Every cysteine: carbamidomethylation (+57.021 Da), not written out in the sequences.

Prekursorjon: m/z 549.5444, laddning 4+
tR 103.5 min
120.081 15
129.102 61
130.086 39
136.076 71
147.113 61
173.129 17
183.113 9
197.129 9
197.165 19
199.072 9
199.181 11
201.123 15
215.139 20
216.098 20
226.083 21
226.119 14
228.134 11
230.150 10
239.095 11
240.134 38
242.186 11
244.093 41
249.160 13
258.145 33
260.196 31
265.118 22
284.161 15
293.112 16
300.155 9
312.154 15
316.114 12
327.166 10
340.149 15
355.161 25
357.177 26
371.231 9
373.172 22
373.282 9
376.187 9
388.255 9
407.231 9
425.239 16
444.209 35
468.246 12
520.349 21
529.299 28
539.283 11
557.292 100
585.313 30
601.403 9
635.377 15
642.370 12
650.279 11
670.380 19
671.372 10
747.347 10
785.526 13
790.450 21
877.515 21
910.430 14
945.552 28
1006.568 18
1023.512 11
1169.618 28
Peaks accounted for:
147.113 y1+ +K
260.196 y2+ +I
373.282 y3+ +L
520.349 y4+ +F
635.377 y5+ +D
877.515 y7+ +NK
1169.618 y9+ +YE
585.313 y9++
258.145 b2+ +KE
373.172 b3+ +D
444.209 b4+ +A
557.292 b5+ +L
670.380 b6+ +L
129.102 y1-H2O+
130.086 y1-NH3+
242.186 y2-H2O+
240.134 b2-H2O+
355.161 b3-H2O+
539.283 b5-H2O+
230.150 a2+
529.299 a5+
216.098 int NE-CO
226.083 int NE-H2O
228.134 int LN
244.093 int NE
265.118 int YE-CO
293.112 int YE
300.155 int DAL
316.114 int EDA
357.177 int LNE
376.187 int DFL
120.081 F immonium
136.076 Y immonium
Best candidate: KEDALLNEIYENKDFLIK - very strong
Molecular formula: C100H159N23O32; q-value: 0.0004; Precursor neutral mass: 2194.148 Da

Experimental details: Sample details: organism: Clostridium kluyveri-dominated enrichment culture; material: cell pellet; medium: mineral medium. Digestion enzyme: trypsin. Instrument used: Q Exactive. Fragmentation used: HCD.